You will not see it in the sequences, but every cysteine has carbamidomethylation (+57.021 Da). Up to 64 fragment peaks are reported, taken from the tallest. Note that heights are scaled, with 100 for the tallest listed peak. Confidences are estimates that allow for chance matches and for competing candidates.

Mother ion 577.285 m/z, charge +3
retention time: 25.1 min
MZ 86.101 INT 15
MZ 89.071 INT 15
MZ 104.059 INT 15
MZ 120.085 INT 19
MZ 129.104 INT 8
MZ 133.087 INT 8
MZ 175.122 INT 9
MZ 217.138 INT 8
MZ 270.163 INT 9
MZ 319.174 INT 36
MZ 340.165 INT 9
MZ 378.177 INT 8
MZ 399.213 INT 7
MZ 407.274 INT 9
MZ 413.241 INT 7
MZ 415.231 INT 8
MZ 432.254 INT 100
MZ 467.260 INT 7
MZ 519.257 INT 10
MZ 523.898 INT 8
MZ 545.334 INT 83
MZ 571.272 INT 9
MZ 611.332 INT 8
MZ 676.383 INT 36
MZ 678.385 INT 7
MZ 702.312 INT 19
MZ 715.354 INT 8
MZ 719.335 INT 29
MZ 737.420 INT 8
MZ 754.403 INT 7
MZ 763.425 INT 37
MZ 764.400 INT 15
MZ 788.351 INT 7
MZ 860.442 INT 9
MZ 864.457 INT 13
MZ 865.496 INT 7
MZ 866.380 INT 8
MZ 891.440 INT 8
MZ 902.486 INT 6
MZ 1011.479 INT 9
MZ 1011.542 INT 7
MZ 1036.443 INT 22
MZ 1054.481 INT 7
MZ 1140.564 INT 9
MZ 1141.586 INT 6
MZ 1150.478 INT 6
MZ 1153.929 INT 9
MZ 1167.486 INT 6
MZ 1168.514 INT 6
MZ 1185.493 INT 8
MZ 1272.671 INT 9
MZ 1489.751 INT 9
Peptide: FGSNLAEFTSMLIGSR
Probability correct: 0.99
Modifications: none; Calculated monoisotopic mass: 1728.8505 Da; Matched intensity: 54%; Cleavages seen: 10 of 15; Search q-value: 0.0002; Measured neutral mass: 1728.833 Da
Marked peaks:
MZ 86.101 INT 15 = unassigned
MZ 89.071 INT 15 = unassigned
MZ 104.059 INT 15 = unassigned
MZ 120.085 INT 19 = unassigned
MZ 129.104 INT 8 = unassigned
MZ 133.087 INT 8 = unassigned
MZ 175.122 INT 9 = y1
MZ 217.138 INT 8 = unassigned
MZ 270.163 INT 9 = unassigned
MZ 319.174 INT 36 = y3
MZ 340.165 INT 9 = unassigned
MZ 378.177 INT 8 = unassigned
MZ 399.213 INT 7 = unassigned
MZ 407.274 INT 9 = unassigned
MZ 413.241 INT 7 = unassigned
MZ 415.231 INT 8 = y4-NH3
MZ 432.254 INT 100 = y4
MZ 467.260 INT 7 = unassigned
MZ 519.257 INT 10 = b5
MZ 523.898 INT 8 = unassigned
MZ 545.334 INT 83 = y5
MZ 571.272 INT 9 = unassigned
MZ 611.332 INT 8 = unassigned
MZ 676.383 INT 36 = y6
MZ 678.385 INT 7 = unassigned
MZ 702.312 INT 19 = b7-NH3
MZ 715.354 INT 8 = unassigned
MZ 719.335 INT 29 = b7
MZ 737.420 INT 8 = unassigned
MZ 754.403 INT 7 = unassigned
MZ 763.425 INT 37 = y7
MZ 764.400 INT 15 = unassigned
MZ 788.351 INT 7 = unassigned
MZ 860.442 INT 9 = unassigned
MZ 864.457 INT 13 = y8
MZ 865.496 INT 7 = unassigned
MZ 866.380 INT 8 = unassigned
MZ 891.440 INT 8 = unassigned
MZ 902.486 INT 6 = unassigned
MZ 1011.479 INT 9 = unassigned
MZ 1011.542 INT 7 = y9
MZ 1036.443 INT 22 = unassigned
MZ 1054.481 INT 7 = b10
MZ 1140.564 INT 9 = y10
MZ 1141.586 INT 6 = unassigned
MZ 1150.478 INT 6 = unassigned
MZ 1153.929 INT 9 = unassigned
MZ 1167.486 INT 6 = unassigned
MZ 1168.514 INT 6 = b11-NH3
MZ 1185.493 INT 8 = unassigned
MZ 1272.671 INT 9 = unassigned
MZ 1489.751 INT 9 = unassigned

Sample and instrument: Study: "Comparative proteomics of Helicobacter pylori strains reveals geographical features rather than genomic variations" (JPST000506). Sample conditions: organism: Helicobacter pylori. Proteins were proteolysed with trypsin.